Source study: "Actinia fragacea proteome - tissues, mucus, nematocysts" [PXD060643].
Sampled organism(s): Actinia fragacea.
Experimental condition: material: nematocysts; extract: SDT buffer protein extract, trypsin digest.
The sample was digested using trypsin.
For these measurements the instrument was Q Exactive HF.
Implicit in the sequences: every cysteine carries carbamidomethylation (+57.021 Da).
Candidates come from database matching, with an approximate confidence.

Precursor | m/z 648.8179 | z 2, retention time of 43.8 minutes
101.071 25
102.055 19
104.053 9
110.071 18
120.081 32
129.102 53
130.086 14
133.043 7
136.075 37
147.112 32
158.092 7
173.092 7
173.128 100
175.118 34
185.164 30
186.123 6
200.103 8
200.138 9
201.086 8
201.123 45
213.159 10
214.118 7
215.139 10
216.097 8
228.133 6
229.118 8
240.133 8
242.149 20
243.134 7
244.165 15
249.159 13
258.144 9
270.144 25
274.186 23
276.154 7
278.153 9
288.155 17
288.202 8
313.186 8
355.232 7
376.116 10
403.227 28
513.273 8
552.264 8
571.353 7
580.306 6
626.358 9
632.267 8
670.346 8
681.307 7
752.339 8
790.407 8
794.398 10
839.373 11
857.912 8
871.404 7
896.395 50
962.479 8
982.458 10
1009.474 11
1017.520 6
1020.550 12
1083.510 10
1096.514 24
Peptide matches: {"SLSIGSAEFEEK": "confident"}
Mods: none
Error: -2.5 ppm
Intensity explained: 48%
Cleavages seen: 9 of 11
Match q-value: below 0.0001
Neutral mass: 1295.621 Da
Residues the ladder does not order: S1-L2, F9-E10
Assignments: y1 = 147.11 | y2 = 276.15 | y4 = 552.26 | y5 = 681.31 | y6 = 752.34 | y7 = 839.37 | y8 = 896.40 | y9 = 1009.47 | y10 = 1096.51 | b2 = 201.12 | b3 = 288.16 | y1-H2O = 129.10 | y1-NH3 = 130.09 | y2-H2O = 258.14 | b3-H2O = 270.14 | a2 = 173.13 | int(GSA) = 216.10 | E immonium = 102.06 | F immonium = 120.08